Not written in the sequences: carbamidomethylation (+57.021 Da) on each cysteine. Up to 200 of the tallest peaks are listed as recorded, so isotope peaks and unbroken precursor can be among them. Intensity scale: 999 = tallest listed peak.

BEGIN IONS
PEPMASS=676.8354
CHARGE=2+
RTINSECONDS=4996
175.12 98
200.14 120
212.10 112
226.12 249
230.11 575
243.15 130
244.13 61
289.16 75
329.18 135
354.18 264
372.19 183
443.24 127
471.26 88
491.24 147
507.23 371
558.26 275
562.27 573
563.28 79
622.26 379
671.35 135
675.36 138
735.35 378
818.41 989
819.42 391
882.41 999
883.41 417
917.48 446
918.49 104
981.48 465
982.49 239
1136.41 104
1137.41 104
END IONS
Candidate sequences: {"AATQVFIDAM[+15.9949]NR": "99%"}
Mass error: +0.6 ppm | Backbone bonds with an ion: 9 of 11 | Protein: Cytochrome c (PA0541, Q9I5Z5) | Residues: 105-116
Assigned peaks: [(175.12, "y1"), (212.10, "internal-TQ-H2O"), (226.12, "b3-H2O"), (230.11, "internal-TQ"), (244.13, "b3"), (289.16, "y2"), (329.18, "internal-TQV"), (354.18, "b4-H2O"), (372.19, "b4"), (443.24, "y4-CH4SO"), (471.26, "b5"), (491.24, "y8++"), (507.23, "y4"), (558.26, "y5-CH4SO"), (622.26, "y5"), (671.35, "y6-CH4SO"), (735.35, "y6"), (818.41, "y7-CH4SO"), (819.42, "y7-CH4SO 13C"), (882.41, "y7"), (883.41, "y7 13C"), (917.48, "b9"), (918.49, "b9 13C"), (981.48, "y8"), (982.49, "y8 13C")]

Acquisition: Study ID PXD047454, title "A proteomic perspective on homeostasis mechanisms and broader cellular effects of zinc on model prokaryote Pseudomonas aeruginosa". The sample originates from Pseudomonas aeruginosa PAO1. Sample conditions: material: cells; medium: M9 minimal medium; time: 16 h (mid-log phase). Proteins were subjected to digestion with trypsin. Instrument of acquisition: Q Exactive.